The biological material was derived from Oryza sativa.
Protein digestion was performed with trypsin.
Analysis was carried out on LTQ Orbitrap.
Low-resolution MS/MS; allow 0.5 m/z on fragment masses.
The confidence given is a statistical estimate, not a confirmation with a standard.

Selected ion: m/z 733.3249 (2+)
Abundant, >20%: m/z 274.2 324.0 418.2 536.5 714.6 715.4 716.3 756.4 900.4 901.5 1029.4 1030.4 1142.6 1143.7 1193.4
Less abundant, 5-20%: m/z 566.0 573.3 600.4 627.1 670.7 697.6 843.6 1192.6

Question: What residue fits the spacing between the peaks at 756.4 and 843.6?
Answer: Observed difference: 87.2. Matching residue: serine (S). Residue mass: 87.0.

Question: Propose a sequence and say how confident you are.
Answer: YC(+57.02)LEGSGYFDVR
Probability correct: 99%
Could also be: none found

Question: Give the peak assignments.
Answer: 274.2 = y2, 324.0 = b2, 536.5 = y4, 566.0 = b4, 756.4 = y6, 843.6 = y7, 900.4 = y8, 901.5 = y8 13C, 1029.4 = y9, 1030.4 = y9 13C, 1142.6 = y10, 1143.7 = y10 13C, 1192.6 = b10

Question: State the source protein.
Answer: Acireductone dioxygenase 1 (ARD1, A1L4T4), residues 108 to 119 (not unique: other genes encoding it, 4).

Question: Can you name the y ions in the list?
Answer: y2, y4, y6, y7, y8, y9 and y10.